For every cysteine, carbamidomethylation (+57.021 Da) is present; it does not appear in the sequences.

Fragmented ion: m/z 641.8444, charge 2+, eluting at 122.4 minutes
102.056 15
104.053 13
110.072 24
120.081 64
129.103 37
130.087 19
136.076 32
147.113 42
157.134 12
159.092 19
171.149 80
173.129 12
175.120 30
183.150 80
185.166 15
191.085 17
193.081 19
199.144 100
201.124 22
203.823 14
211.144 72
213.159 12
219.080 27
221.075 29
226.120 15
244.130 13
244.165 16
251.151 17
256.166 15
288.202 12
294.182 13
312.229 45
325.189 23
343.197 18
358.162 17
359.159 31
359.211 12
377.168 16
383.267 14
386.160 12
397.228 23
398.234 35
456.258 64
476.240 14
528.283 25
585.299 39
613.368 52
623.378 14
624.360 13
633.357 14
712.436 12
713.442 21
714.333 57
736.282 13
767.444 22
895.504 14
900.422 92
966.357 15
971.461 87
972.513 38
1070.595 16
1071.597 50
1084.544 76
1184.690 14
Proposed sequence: VVLAWEEPSPR (prob. 0.99)
Formula: C59H91N15O17
Calculated mass: 1281.6717 Da
Precursor mass error: +2.0 ppm
Intensity explained: 35%
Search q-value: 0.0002
Source protein: Myomesin-3 (MYOM3, Q5VTT5)
Protein positions: 517-527
Protein's organism: Homo sapiens
Neutral mass: 1281.674 Da
Termini: one end was not made by the enzyme
Order taken from the database: W5-E6, P8-P10
Peaks accounted for:
102.056	immonium E
159.092	immonium W
171.149	a2
175.120	y1
199.144	b2
312.229	b3
383.267	b4
456.258	y4
585.299	y5
900.422	y7
971.461	y8
1084.544	y9

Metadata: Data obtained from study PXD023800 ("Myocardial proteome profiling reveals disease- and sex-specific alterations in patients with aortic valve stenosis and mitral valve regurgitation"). Sample organism: Homo sapiens. The sample: run type: pooled QC; method: Q Exactive HF-X, label-free data-dependent acquisition, unfractionated. Digestion enzyme: trypsin. Fragmentation technique: HCD.